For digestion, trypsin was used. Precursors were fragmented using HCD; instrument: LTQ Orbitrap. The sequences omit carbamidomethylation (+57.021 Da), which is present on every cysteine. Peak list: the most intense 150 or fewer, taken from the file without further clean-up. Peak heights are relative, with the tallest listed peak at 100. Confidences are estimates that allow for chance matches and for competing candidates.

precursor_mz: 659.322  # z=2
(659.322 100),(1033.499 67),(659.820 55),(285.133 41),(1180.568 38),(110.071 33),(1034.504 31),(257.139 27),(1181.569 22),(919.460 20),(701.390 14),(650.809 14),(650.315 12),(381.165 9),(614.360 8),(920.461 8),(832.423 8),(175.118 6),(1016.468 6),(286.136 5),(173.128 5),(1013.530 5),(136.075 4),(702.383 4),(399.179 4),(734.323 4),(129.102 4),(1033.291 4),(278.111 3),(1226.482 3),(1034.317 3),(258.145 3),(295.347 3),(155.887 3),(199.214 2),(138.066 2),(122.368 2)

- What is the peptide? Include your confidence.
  {"HFNSMSGPATLR": "99%"}

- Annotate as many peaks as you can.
  imm(H): 110.071
y1: 175.118
a2: 257.139
b2: 285.133
b2+i: 286.136
b3-H2O: 381.165
b3: 399.179
y6: 614.360
precursor-H2O^2: 650.315
precursor-NH3^2: 650.809
precursor^2: 659.322
precursor^2+i: 659.820
y7: 701.390
y8: 832.423
y9: 919.460
y9+i: 920.461
y10-NH3: 1016.468
y10: 1033.499
y10+i: 1034.504
y11: 1180.568
y11+i: 1181.569

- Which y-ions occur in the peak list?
  y1, y6, y7, y8, y9, y10 and y11.

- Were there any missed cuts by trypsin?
  No, none.